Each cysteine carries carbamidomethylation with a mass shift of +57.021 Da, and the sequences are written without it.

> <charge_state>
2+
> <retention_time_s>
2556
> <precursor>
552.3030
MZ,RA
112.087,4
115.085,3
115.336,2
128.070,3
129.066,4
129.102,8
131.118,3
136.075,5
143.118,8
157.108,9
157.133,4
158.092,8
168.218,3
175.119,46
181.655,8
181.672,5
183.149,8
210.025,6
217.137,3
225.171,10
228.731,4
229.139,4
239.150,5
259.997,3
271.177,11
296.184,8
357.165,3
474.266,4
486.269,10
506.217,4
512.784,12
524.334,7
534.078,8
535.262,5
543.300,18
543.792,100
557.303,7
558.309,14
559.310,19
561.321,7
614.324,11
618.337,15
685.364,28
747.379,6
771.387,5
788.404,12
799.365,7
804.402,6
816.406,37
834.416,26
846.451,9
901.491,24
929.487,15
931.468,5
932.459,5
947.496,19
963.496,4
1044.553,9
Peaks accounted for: 175.119 is y1+ | 561.321 is y5+ | 618.337 is y6+ | 747.379 is y7+ | 834.416 is y8+ | 947.496 is y9+ | 486.269 is b4+ | 614.324 is b6+ | 685.364 is b7+ | 816.406 is b8+ | 929.487 is b9+ | 157.108 is y1-H2O+ | 158.092 is y1-NH3+ | 271.177 is y2-NH3+ | 799.365 is b8-NH3+ | 788.404 is a8+ | 901.491 is a9+ | 543.300 is precursor-H2O++ | 543.792 is precursor-NH3++ | 129.066 is internal GA | 112.087 is imm(R-NH3)
Leading candidate: RISEGAAMIR
Match confidence: 0.99
Modifications: none | Precursor error: -0.2 ppm | Cleavages seen: 9 of 9 | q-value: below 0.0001 | Source protein: Pyridoxal 5'-phosphate synthase subunit PdxS (pdxS, P9WII9) | Location: 143-152 | Protein's organism: Mycobacterium tuberculosis | Residues whose order the peaks leave open: none

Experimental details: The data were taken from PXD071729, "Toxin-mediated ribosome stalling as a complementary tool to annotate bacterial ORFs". Biological source: Mycobacterium tuberculosis H37Rv. The proteins underwent trypsin digestion. Source instrument: Orbitrap Eclipse.